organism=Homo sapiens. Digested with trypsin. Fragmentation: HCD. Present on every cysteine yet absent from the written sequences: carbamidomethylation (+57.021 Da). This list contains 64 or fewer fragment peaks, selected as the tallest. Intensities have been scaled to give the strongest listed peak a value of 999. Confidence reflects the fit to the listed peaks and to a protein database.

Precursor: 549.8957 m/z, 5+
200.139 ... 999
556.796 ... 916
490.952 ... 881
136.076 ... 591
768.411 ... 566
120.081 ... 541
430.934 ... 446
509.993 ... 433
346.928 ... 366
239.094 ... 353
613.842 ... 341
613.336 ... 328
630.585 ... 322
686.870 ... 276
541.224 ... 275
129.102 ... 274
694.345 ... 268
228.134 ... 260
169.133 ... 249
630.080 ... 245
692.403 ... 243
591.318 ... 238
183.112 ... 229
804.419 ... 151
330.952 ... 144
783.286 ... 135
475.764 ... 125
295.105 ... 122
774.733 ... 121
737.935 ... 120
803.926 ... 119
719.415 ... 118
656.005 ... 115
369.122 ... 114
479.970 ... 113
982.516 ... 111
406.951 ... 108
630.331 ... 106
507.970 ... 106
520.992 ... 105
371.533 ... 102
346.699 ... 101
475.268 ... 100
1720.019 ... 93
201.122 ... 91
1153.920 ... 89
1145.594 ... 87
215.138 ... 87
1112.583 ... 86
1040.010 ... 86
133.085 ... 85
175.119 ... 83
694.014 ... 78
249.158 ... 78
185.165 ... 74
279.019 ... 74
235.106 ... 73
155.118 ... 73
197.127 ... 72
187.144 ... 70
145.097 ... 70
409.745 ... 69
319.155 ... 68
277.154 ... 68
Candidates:
#1 NIPVNEKETLAYFIYMVKSNKSR via the M+1 peak	0.90
Modifications: none; Formula: C124H198N32O36S; Monoisotopic mass: 2743.4367 Da; Backbone bonds with an ion: 11 of 22; Source protein: Histone deacetylase complex subunit SAP30L (SAP30L, Q9HAJ7); Position in protein: 149-171; Protein's organism: Homo sapiens
Labelled peaks:
| m/z | ion |
|---|---|
| 120.081 | Imm-F |
| 136.076 | Imm-Y |
| 175.119 | y1+ |
| 200.139 | a2+ |
| 228.134 | b2+ |
| 371.533 | y9+++ |
| 409.745 | y7++ |
| 475.268 | y8++ |
| 556.796 | y9++ |
| 591.318 | y5+ |
| 613.336 | y10++ |
| 613.842 | y10++ M+1 |
| 686.870 | b12++ |
| 719.415 | y6+ |
| 768.411 | y12++ |
| 803.926 | y13++ |
| 1112.583 | y9+ |